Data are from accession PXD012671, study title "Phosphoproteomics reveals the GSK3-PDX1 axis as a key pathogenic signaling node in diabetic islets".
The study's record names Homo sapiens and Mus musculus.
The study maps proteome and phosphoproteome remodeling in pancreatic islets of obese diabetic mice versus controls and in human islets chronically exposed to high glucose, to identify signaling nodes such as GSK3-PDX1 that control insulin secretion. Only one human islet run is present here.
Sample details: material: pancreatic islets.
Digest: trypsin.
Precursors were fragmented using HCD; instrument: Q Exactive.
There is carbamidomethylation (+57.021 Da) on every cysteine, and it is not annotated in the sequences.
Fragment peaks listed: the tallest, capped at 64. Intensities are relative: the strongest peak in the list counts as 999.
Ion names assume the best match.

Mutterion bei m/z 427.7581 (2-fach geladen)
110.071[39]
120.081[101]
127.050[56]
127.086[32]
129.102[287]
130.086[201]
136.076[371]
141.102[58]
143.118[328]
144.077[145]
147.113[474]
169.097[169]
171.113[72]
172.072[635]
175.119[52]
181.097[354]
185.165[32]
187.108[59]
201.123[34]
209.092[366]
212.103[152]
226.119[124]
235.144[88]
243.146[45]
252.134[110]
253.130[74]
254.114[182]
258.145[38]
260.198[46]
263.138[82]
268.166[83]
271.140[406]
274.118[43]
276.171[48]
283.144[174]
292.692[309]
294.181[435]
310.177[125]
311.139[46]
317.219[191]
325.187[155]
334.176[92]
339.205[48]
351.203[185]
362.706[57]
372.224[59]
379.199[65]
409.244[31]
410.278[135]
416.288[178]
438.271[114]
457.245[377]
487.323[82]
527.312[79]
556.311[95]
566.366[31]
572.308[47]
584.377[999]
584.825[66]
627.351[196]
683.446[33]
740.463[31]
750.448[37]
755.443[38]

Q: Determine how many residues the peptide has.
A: Residues: 9.

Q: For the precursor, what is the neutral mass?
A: 853.502 Da, found by subtracting 1.00728 from the m/z and multiplying the difference by 2.

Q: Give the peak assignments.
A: y_1 +K = 147.113; y_2 +L = 260.198; y_3 +G = 317.219; y_4 +V = 416.288; y_5 +A = 487.323; y_6 +P = 584.377; y_6(2+) = 292.692; y_7 +V = 683.446; y_8 +G = 740.463; b_2 +NG = 172.072; b_3 +V = 271.140; y_1-H2O = 129.102; y_1-NH3 = 130.086; b_3-H2O = 253.130; b_3-NH3 = 254.114; a_2 = 144.077; a_3 = 243.146; internal PA-CO = 141.102; internal AV-CO = 143.118; internal PA = 169.097; internal AV = 171.113; internal VPA = 268.166; internal GVPA = 325.187; internal PAVGL = 438.271

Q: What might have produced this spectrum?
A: NGVPAVGLK (99%)

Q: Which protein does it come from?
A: Coatomer subunit alpha (COPA, P53621, Homo sapiens), residues 994 to 1002; number of other genes with the same peptide: 1.

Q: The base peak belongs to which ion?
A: That's y_6 at m/z 584.377, in other words the last 6 residues (PAVGLK), charge 1+.